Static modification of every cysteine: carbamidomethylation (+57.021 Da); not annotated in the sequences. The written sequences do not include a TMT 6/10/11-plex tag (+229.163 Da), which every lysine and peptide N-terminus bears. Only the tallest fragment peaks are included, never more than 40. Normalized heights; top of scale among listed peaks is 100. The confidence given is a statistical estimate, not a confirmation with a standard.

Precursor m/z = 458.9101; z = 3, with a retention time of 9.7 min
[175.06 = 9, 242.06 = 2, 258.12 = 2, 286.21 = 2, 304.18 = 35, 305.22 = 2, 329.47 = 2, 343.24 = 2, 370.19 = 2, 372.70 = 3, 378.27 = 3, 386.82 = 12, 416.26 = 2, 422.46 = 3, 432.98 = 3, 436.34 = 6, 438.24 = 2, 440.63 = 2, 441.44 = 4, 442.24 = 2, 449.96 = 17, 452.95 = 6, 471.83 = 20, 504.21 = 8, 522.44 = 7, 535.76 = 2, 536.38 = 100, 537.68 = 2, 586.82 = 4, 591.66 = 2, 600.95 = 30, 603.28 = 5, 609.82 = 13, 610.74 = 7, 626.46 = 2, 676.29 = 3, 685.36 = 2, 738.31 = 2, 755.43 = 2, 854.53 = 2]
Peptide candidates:
  REQEVAEER: high
PTMs: only the fixed ones
Formula: C53[13C]4H96N17[15N]O21
Intensity explained: 68%
Bonds covered: 6 of 8
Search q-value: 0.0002
Order not shown by the fragments: R1-E2, Q3-E4
Interpreted peaks:
175.06 → y1
304.18 → y2
504.21 → y4
603.28 → y5
258.12 → b2^2
386.82 → b4^2
436.34 → b5^2
471.83 → b6^2
536.38 → b7^2
600.95 → b8^2

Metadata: The biological source of the sample is Homo sapiens. The protease used was trypsin. Recorded with CID fragmentation (instrument: Orbitrap Fusion Lumos). Expect fragment mass errors of up to 0.5 m/z.